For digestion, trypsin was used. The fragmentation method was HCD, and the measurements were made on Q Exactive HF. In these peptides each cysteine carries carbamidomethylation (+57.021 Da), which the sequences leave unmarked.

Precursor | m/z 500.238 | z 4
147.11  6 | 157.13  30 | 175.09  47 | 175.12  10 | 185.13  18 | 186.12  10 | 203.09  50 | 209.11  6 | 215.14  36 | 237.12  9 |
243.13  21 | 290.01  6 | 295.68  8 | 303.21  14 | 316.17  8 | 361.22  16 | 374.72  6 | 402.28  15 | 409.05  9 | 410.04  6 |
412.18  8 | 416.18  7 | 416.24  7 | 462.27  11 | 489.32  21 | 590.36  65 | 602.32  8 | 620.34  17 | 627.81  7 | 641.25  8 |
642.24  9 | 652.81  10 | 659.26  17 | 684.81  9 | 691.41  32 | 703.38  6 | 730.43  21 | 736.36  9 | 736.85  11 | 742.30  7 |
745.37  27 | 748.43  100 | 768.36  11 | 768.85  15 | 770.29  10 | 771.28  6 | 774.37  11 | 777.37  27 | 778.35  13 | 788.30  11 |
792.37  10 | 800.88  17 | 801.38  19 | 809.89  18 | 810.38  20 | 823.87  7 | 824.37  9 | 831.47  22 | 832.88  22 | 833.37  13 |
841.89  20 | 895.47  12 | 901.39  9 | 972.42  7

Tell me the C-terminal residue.
Lysine [K].

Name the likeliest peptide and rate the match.
- MALEGKDDNEM[Oxidation]GTTSVRK - near certain, 99%

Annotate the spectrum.
147.11 (y1), 157.13 (int(AL-28)), 175.09 (a2), 185.13 (int(AL)), 186.12 (int(GK)), 203.09 (b2), 215.14 (int(LE-28)), 243.13 (int(LE)), 295.68 (y5^2+), 303.21 (y2), 316.17 (b3), 374.72 (y7^2+), 402.28 (y3), 416.18 (int(GKDD)), 489.32 (y4), 590.36 (y5), 652.81 (y12-64^2+), 684.81 (y12^2+), 691.41 (y6), 730.43 (y7-18), 745.37 (y14-64^2+), 748.43 (y7), 768.36 (y14-18^2+), 768.85 (y14-17^2+), 777.37 (y14^2+), 809.89 (y15-64^2+), 810.38 (y15-64^2+ isotope), 831.47 (y8-64), 832.88 (y15-18^2+), 841.89 (y15^2+), 895.47 (y8)